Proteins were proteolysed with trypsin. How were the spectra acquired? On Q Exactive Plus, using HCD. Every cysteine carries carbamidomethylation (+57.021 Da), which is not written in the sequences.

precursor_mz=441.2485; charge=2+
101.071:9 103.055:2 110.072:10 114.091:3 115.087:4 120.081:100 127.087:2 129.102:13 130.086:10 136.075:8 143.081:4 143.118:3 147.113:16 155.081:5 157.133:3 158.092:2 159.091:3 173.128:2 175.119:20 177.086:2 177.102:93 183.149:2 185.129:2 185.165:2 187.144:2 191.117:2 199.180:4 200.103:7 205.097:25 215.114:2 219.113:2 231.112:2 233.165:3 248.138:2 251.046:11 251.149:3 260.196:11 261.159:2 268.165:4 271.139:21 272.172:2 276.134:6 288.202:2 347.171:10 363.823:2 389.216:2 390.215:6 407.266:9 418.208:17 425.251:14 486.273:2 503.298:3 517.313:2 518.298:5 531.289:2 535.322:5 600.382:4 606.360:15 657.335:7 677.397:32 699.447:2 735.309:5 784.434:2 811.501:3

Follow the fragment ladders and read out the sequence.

For precursor m/z 441.2485 and charge 2+: neutral mass 880.482 Da.

y-ion ladder, read starting at the C-terminus, from H2O plus a proton (19.018):
y1 147.113: +128.095 = K
y2 260.196: +113.083 = L/I
y3 407.266: +147.070 = F
y4 535.322: +128.056 = Q
y5 606.360: +71.038 = A
y6 677.397: +71.037 = A
Step from the last y ion to MH+: 204.09 = maybe F + G; order not shown

From a start of one proton (1.007), the b ions read from the N-terminal end:
b2 205.097: +204.090 = maybe F + G; order not shown
b3 276.134: +71.037 = A
b4 347.171: +71.037 = A

Partial sequence: {204.090}AAQFLK. Any L could be I.

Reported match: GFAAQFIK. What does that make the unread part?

204.090: GF, 204.090 by calculation
The whole peptide comes to 880.481 Da, against 880.482 measured.

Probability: 0.99
Ions assigned: 101.07 is imm. Q, 115.09 is AA-CO internal, 120.08 is imm. F, 129.10 is y1-H2O, 130.09 is y1-NH3, 143.08 is AA internal, 147.11 is y1, 177.10 is a2, 191.12 is FA-CO internal, 200.10 is AQ internal, 205.10 is b2, 219.11 is FA internal, 233.17 is FI-CO internal, 248.14 is a3, 260.20 is y2, 261.16 is FI internal, 268.17 is y4^2, 271.14 is AAQ internal, 276.13 is b3, 347.17 is b4, 389.22 is QFI internal, 407.27 is y3, 418.21 is FAAQ internal, 517.31 is y4-H2O, 518.30 is y4-NH3, 535.32 is y4, 606.36 is y5, 677.40 is y6